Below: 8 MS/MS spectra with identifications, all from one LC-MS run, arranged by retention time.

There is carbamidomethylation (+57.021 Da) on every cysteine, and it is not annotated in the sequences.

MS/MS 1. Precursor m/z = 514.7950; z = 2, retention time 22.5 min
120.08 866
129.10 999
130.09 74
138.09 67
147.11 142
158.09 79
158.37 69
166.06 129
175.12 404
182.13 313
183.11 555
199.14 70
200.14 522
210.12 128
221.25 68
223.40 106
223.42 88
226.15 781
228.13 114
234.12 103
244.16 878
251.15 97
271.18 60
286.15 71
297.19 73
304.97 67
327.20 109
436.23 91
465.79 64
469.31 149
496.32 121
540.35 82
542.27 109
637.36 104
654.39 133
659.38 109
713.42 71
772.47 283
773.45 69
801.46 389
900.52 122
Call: QVFNAPKPK
P(correct): 99%
Next best: n/a
Precursor neutral mass: 1027.575 Da
Assigned peaks:
y1: 147.11
y2: 244.16
y4: 469.31
y5: 540.35
y6: 654.39
y7: 801.46
y8: 900.52
b2: 228.13
y1-H2O: 129.10
y1-NH3: 130.09
y2-H2O: 226.15
y6-NH3: 637.36
b2-H2O: 210.12
b5-H2O: 542.27
a2: 200.14
internal-APK: 297.19
immonium F: 120.08

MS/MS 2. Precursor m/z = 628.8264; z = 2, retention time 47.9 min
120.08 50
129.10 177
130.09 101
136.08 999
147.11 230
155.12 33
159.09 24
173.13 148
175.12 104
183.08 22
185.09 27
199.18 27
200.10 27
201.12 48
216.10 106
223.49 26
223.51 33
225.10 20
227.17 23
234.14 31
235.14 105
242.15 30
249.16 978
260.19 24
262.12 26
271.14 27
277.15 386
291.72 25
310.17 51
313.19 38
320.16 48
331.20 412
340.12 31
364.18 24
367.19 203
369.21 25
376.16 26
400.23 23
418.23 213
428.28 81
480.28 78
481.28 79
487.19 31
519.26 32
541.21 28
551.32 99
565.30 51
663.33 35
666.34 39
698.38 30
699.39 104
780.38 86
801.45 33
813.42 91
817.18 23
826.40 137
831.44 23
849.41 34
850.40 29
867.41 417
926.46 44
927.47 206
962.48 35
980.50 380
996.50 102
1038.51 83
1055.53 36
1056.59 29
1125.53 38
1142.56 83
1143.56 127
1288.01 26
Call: IYISNTFSPSK
P(correct): 99%
Next best: n/a
Precursor neutral mass: 1255.638 Da
Assigned peaks:
y1: 147.11
y2: 234.14
y3: 331.20
y4: 418.23
y5: 565.30
y6: 666.34
y7: 780.38
y8: 867.41
y9: 980.50
y10: 1143.56
b2: 277.15
b8: 926.46
y1-H2O: 129.10
y1-NH3: 130.09
y3-H2O: 313.19
y8-H2O: 849.41
y8-NH3: 850.40
y9-H2O: 962.48
a2: 249.16
internal-IS-CO: 173.13
internal-SP: 185.09
internal-IS: 201.12
internal-NT: 216.10
immonium F: 120.08
immonium Y: 136.08

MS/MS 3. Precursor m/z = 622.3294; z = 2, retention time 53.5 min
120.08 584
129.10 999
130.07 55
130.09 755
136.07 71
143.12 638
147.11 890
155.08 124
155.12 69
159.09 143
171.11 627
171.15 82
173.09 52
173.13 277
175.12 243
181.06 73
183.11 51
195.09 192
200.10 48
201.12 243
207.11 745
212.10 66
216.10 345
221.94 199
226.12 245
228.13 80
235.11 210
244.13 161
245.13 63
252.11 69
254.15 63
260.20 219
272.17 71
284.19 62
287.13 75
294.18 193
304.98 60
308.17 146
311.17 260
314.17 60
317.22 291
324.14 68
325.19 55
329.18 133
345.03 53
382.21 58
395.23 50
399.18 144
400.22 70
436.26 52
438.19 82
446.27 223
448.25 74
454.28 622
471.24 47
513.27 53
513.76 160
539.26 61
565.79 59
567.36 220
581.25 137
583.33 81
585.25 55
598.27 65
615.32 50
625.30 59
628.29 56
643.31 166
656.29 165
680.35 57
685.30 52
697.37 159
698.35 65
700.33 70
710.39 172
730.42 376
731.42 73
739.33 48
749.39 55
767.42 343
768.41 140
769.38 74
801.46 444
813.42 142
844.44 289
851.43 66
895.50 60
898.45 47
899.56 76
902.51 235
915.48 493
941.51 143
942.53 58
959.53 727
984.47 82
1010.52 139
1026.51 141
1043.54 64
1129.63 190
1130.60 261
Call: LSQAFNHWLK
P(correct): 99%
Next best: n/a
Precursor neutral mass: 1242.644 Da
Assigned peaks:
y1: 147.11
y2: 260.20
y3: 446.27
y4: 583.33
y5: 697.37
y6: 844.44
y7: 915.48
y8: 1043.54
y9 2+: 565.79
b2: 201.12
b3: 329.18
b4: 400.22
b8: 984.47
y1-H2O: 129.10
y1-NH3: 130.09
y5-NH3: 680.35
y7-NH3: 898.45
y8-NH3: 1026.51
y8-NH3 2+: 513.76
b2-H2O: 183.11
b3-H2O: 311.17
b4-H2O: 382.21
b6-H2O: 643.31
a2: 173.13
internal-SQA: 287.13
internal-FNH: 399.18
internal-NHW: 438.19
internal-FNHW: 585.25
immonium F: 120.08
immonium W: 159.09
Likely co-fragmented peptide: LGLGTAYIHGIK, charge 2, m/z 621.86; its peaks: b2 171.11, b3 284.19, y3 317.22, y4 454.28, y5 567.36, y6 730.42, y7 801.46, y8 902.51, y9 959.53, y11 1129.63

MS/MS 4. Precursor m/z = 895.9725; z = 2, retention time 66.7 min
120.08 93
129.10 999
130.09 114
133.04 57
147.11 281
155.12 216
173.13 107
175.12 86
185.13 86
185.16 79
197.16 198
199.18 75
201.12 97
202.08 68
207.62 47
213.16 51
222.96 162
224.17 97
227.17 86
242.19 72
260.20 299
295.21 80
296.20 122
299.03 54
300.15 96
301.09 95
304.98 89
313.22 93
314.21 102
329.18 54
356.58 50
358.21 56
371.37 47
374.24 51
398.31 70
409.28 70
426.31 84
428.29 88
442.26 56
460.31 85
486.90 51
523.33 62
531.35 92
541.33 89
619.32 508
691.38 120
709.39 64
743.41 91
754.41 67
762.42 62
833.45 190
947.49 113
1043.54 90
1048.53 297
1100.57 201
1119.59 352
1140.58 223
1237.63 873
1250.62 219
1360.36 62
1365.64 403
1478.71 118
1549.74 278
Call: KLALDMATNAACASLLK
P(correct): 99%
Next best: n/a
Precursor neutral mass: 1789.930 Da
Assigned peaks:
y1: 147.11
y2: 260.20
y4: 460.31
y5: 531.35
y6: 691.38
y7: 762.42
y8: 833.45
y9: 947.49
y10: 1048.53
y11: 1119.59
y12: 1250.62
y13: 1365.64
y14: 1478.71
y15: 1549.74
b2: 242.19
b3: 313.22
b4: 426.31
b5: 541.33
b7: 743.41
b11: 1100.57
y1-H2O: 129.10
y1-NH3: 130.09
b2-H2O: 224.17
b3-H2O: 295.21
b3-NH3: 296.20
b4-NH3: 409.28
b5-H2O: 523.33
a4: 398.31
internal-SL-CO: 173.13
internal-LA: 185.13
internal-LL-CO: 199.18
internal-SL: 201.12
internal-LL: 227.17
internal-ALD: 300.15
internal-SLL: 314.21
immonium C(cam): 133.04

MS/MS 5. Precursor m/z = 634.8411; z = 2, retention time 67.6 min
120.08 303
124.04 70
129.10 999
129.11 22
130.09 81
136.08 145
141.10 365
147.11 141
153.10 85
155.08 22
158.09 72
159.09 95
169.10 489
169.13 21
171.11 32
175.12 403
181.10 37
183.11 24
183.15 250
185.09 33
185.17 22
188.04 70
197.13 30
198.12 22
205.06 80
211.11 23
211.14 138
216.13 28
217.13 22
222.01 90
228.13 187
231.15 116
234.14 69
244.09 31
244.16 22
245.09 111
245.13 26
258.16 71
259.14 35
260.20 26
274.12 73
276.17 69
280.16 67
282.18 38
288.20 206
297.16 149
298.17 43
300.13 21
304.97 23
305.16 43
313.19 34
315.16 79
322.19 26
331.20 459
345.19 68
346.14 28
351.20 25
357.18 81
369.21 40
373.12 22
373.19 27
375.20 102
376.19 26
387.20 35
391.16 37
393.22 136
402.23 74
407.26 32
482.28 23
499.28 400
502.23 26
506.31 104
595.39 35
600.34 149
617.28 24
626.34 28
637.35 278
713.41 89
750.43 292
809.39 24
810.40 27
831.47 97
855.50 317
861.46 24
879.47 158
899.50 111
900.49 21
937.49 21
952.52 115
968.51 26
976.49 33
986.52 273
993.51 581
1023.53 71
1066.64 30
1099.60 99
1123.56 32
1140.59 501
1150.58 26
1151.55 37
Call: KFNELMIAFR
P(correct): 99%
Next best: n/a
Precursor neutral mass: 1267.668 Da
Assigned peaks:
y1: 175.12
y2: 322.19
y3: 393.22
y4: 506.31
y5: 637.35
y6: 750.43
y7: 879.47
y8: 993.51
y9: 1140.59
b2: 276.17
y1-NH3: 158.09
y2-NH3: 305.16
y3-NH3: 376.19
y7-H2O: 861.46
y8-NH3: 976.49
y9-NH3: 1123.56
b2-H2O: 258.16
b2-NH3: 259.14
b3-NH3: 373.19
b4-NH3: 502.23
internal-NEL: 357.18
internal-FNE: 391.16
immonium F: 120.08
immonium R: 129.11
Likely co-fragmented peptide: APLSWLTPAPSK, charge 2, m/z 634.35; its peaks: y1 147.11, b2 169.10, y2 234.14, b3 282.18, y3 331.20, b4 369.21, y4 402.23, y5 499.28, y6 600.34, y7 713.41, y8 899.50, y9 986.52, y10 1099.60

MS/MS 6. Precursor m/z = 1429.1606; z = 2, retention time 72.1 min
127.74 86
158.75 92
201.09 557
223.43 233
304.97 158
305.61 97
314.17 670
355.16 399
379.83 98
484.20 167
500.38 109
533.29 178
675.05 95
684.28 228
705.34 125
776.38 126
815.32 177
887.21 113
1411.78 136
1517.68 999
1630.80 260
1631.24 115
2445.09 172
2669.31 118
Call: AELVPEQEEAMLPVEESEAAGDGVETK
P(correct): 90%
Next best: n/a
Precursor neutral mass: 2856.307 Da
Assigned peaks:
y5: 533.29
y7: 705.34
y8: 776.38
y15: 1517.68
y23: 2445.09
b2: 201.09
b3: 314.17
internal-PEQ: 355.16
internal-PEQE: 484.20
internal-PEQEEA: 684.28

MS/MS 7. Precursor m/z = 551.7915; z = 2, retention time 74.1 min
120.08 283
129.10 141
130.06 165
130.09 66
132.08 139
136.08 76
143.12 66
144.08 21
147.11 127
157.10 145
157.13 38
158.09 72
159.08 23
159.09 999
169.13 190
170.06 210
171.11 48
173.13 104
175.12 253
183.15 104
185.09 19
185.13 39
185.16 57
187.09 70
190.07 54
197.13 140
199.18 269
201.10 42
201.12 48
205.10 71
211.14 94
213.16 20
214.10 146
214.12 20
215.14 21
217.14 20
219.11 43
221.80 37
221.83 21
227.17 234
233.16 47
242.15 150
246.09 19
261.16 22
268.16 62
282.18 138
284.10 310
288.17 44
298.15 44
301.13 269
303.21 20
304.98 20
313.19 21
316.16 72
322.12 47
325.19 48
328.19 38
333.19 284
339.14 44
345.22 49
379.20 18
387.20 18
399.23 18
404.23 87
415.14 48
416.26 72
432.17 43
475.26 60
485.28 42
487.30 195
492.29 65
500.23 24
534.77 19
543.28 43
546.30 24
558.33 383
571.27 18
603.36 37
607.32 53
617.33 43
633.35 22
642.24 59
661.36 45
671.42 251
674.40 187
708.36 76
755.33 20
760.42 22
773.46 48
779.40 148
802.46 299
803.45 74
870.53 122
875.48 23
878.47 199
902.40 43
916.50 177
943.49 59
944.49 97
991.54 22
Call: WNMLAAAGLR
P(correct): 99%
Next best: n/a
Precursor neutral mass: 1101.568 Da
Assigned peaks:
y1: 175.12
y3: 345.22
y4: 416.26
y5: 487.30
y6: 558.33
y7: 671.42
y8: 802.46
y9: 916.50
b2: 301.13
b3: 432.17
y1-NH3: 158.09
y3-NH3: 328.19
y4-NH3: 399.23
b2-NH3: 284.10
b3-NH3: 415.14
precursor-NH3 2+: 543.28
internal-AAA: 214.12
internal-AGL: 242.15
internal-AAGL: 313.19
immonium W: 159.09

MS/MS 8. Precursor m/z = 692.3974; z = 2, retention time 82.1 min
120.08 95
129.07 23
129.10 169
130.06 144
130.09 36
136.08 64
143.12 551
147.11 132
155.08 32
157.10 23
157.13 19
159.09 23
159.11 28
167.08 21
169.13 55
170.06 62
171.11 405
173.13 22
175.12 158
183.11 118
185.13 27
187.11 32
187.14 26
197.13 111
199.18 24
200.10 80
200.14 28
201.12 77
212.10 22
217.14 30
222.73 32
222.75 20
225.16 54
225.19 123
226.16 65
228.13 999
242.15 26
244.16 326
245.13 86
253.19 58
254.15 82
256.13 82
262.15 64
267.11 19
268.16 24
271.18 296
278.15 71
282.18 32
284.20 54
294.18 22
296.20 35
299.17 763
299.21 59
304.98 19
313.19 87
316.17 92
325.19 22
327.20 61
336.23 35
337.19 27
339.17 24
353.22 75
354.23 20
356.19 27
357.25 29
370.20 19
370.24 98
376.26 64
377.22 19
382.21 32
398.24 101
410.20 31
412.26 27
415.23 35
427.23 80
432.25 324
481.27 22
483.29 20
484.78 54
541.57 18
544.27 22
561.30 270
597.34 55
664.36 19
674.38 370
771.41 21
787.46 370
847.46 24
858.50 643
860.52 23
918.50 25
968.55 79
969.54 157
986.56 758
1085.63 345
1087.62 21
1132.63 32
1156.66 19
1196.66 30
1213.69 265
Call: AVGAVQALIEGLSR
P(correct): 99%
Next best: n/a
Precursor neutral mass: 1382.780 Da
Assigned peaks:
y1: 175.12
y2: 262.15
y4: 432.25
y5: 561.30
y6: 674.38
y7: 787.46
y8: 858.50
y9: 986.56
y10: 1085.63
y11: 1156.66
y12: 1213.69
b2: 171.11
b3: 228.13
b4: 299.17
b5: 398.24
y4-NH3: 415.23
y5-NH3: 544.27
y9-H2O: 968.55
y9-NH3: 969.54
y9-H2O 2+: 484.78
y12-NH3: 1196.66
a2: 143.12
a3: 200.14
a4: 271.18
a5: 370.24
internal-GA: 129.07
internal-VG-CO: 129.10
internal-VG: 157.10
internal-AL-CO: 157.13
internal-LS-CO: 173.13
internal-LS-H2O: 183.11
internal-AL: 185.13
internal-QA: 200.10
internal-LS: 201.12
internal-QAL: 313.19
internal-VGAV: 327.20
internal-GAVQ: 356.19
internal-VQAL: 412.26

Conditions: The biological source of the sample is Mus musculus. Conditions of this sample: material: male germ cells; fraction: fraction 5. Digestion enzyme: trypsin. Acquisition: HCD on Q Exactive HF.